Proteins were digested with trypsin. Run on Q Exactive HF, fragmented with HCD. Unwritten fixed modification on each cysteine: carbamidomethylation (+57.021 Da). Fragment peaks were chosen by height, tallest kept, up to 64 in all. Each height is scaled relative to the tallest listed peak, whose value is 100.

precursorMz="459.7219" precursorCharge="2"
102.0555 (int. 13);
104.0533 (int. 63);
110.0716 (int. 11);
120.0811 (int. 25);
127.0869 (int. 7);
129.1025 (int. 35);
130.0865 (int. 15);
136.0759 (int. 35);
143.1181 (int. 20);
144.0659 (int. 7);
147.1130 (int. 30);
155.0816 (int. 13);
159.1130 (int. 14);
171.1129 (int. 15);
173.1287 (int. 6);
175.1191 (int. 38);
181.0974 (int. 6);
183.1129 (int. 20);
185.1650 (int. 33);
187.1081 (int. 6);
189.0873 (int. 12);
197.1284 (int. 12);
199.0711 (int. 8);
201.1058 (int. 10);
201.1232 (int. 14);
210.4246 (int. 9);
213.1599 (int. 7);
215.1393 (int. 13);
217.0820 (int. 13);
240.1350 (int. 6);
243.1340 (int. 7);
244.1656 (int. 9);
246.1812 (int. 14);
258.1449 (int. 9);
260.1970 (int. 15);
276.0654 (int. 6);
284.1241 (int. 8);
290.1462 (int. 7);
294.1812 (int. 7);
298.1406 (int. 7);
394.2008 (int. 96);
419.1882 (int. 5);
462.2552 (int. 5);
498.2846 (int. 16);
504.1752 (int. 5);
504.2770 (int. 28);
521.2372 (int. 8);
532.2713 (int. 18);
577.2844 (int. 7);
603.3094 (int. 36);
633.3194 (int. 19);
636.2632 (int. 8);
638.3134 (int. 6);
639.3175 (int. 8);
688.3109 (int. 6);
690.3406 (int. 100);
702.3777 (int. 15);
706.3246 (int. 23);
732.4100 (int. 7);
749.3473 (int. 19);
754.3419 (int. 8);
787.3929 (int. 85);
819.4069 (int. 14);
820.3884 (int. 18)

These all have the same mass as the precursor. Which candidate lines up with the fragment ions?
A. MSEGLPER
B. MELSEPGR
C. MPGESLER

Final answer: C, MPGESLER.

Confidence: 0.99
Fragment assignments: 690.3406 (y(6)), 394.2008 (y(7)++), 787.3929 (y(7)), 104.0533 (M immonium), 175.1191 (y(1)), 504.2770 (y(4)), 633.3194 (y(5)), 102.0555 (E immonium), 201.1058 (a(2)), 284.1241 (PGE internal)